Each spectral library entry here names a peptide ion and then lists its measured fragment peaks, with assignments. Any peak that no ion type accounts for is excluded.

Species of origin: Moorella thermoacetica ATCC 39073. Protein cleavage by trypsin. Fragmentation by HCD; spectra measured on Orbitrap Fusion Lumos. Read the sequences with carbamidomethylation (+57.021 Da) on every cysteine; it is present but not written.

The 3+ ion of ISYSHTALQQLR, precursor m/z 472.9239
136.076 [1000][Imm-Y]  173.129 [186][a2]  175.119 [512][y1]  201.124 [171][b2]  288.203 [241][y2]
474.772 [233][y8-H2O++]  483.778 [172][y8++]  518.287 [206][y9-H2O++]  527.296 [172][y9++]  588.274 [319][b5]
657.409 [174][y5]  728.443 [314][y6]  829.490 [475][y7]
Certainty: 0.99

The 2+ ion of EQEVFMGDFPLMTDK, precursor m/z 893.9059
120.081 [218][Imm-F]  129.102 [88][y1-H2O]  147.113 [139][y1]  183.150 [126][int. PL-CO]  189.069 [60][int. MG]
201.123 [113][int. EV-CO]  211.144 [164][int. PL]  229.117 [82][int. EV]  240.098 [1000][b2-H2O]  241.081 [185][b2-NH3]
258.108 [323][b2]  262.140 [106][y2]  304.098 [70][int. MGD]  342.184 [72][int. PLM]  357.177 [100][int. QEV]
363.187 [288][y3]  369.141 [947][b3-H2O]  370.127 [70][b3-NH3]  387.151 [406][b3]  468.209 [303][b4-H2O]
494.227 [344][y4]  558.261 [205][int. PLMTD]  615.282 [111][b5-H2O]  686.354 [105][y6-H2O]  704.365 [892][y6]
833.419 [61][y7-H2O]  851.435 [530][y7]  966.456 [135][y8]  1023.484 [597][y9]  1154.522 [444][y10]
1301.588 [553][y11]  1400.671 [129][y12]  1529.717 [104][y13]
Certainty: 0.99

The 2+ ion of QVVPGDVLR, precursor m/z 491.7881
158.093 [39][y1-NH3]  175.119 [295][y1]  200.140 [222][a2]  210.124 [174][b2-H2O]  228.135 [163][b2]
288.204 [32][y2]  309.193 [118][b3-H2O]  327.203 [48][b3]  328.690 [326][y6++]  387.272 [100][y3]
559.320 [113][y5]  639.341 [39][y6-NH3]  656.373 [1000][y6]  755.442 [351][y7]
Certainty: 0.99

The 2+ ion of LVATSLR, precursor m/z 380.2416
158.093 [155][y1-NH3]  175.119 [719][y1]  185.165 [474][a2]  213.160 [100][b2]  271.177 [235][y2-NH3]
288.203 [178][y2]  358.208 [70][y3-NH3]  375.236 [75][y3]  476.283 [138][y4]  529.311 [91][y5-H2O]
547.320 [1000][y5]  646.390 [189][y6]
Certainty: 0.99

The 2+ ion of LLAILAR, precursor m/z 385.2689
157.134 [274][int. LA-CO]  158.093 [59][y1-NH3]  175.119 [423][y1]  185.129 [198][int. LA]  199.181 [484][a2]
227.176 [172][b2]  229.131 [59][y2-NH3]  246.156 [47][y2]  298.215 [105][b3]  342.214 [81][y3-NH3]
359.241 [152][y3]  472.326 [183][y4]  543.362 [1000][y5]  656.446 [224][y6]
Certainty: 0.95